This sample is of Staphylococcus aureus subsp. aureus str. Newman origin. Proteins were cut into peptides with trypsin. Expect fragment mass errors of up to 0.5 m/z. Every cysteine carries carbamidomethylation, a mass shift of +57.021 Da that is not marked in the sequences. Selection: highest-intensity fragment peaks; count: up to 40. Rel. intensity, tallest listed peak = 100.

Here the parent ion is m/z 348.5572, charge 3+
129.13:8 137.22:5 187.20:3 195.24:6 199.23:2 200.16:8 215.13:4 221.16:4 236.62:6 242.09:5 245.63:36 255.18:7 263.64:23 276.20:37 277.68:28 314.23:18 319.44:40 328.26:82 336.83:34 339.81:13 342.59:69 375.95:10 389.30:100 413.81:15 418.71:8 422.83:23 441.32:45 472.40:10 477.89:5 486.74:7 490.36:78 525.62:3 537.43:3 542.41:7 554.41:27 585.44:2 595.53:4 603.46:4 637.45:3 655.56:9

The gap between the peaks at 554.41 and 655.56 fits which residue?
Gap: 101.15 | Match: threonine (T) | Residue mass: 101.05

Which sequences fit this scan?
- AKLQITLTR: high

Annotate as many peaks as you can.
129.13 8 ?
137.22 5 ?
187.20 3 ?
195.24 6 y3^2
199.23 2 ?
200.16 8 b2
215.13 4 ?
221.16 4 b4^2
236.62 6 ?
242.09 5 ?
245.63 36 y4^2
255.18 7 ?
263.64 23 ?
276.20 37 y2
277.68 28 b5^2
314.23 18 ?
319.44 40 b6-18^2
328.26 82 b6^2
336.83 34 ?
339.81 13 ?
342.59 69 p-18^3
375.95 10 b7-18^2
389.30 100 y3
413.81 15 y7-18^2
418.71 8 ?
422.83 23 y7^2
441.32 45 b4
472.40 10 ?
477.89 5 y8-18^2
486.74 7 ?
490.36 78 y4
525.62 3 ?
537.43 3 ?
542.41 7 ?
554.41 27 b5
585.44 2 y5-18
595.53 4 ?
603.46 4 y5
637.45 3 b6-18
655.56 9 b6

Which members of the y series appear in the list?
y2, y3, y4, y5 and y7.

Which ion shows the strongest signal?
That's y3 at m/z 389.30, in other words the last 3 residues (LTR), charge 1+.

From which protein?
Large ribosomal subunit protein uL30 (rpmD, A6QJ74), residues 2 to 10.

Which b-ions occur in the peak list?
b2, b4, b5 and b6.